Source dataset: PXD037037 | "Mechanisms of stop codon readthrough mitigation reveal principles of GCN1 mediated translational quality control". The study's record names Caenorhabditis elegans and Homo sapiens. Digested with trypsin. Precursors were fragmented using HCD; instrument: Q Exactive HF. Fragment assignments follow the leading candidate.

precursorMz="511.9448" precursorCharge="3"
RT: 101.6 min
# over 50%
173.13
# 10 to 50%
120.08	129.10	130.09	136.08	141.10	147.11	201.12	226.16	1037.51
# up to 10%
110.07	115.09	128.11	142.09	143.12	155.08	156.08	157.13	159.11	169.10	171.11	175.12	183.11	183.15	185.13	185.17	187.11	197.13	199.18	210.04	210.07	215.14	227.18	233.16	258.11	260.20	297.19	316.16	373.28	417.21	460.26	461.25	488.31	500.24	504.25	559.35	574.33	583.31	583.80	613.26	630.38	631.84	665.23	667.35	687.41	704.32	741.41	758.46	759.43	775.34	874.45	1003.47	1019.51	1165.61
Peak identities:
129.10  y1-H2O
130.09  y1-NH3
136.08  Y immonium
141.10  internal AP-CO
147.11  y1
157.13  internal LA-CO
169.10  internal AP
173.13  a2
183.11  b2-H2O
185.13  internal LA
201.12  b2
226.16  internal PK
258.11  internal AAD
260.20  y2
297.19  internal APK
373.28  y3
460.26  internal APKY
488.31  y4
504.25  internal PKYD
559.35  y5
583.31  y10++
630.38  y6
631.84  y11++
667.35  y12++
704.32  internal PKYDEA
741.41  y7-H2O
759.43  y7
874.45  y8
1019.51  y9-H2O
1037.51  y9
1165.61  y10
Potential peptides:
1. SLAPKYDEAADLLK, 0.99
Modifications: none
Chemical formula: C69H112N16O23
Precursor mass error: +2.6 ppm
Intensity explained: 74%
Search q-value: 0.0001
From protein: Protein disulfide-isomerase 1 (pdi-1, Q17967)
Location: 57-70
Taxon: Caenorhabditis elegans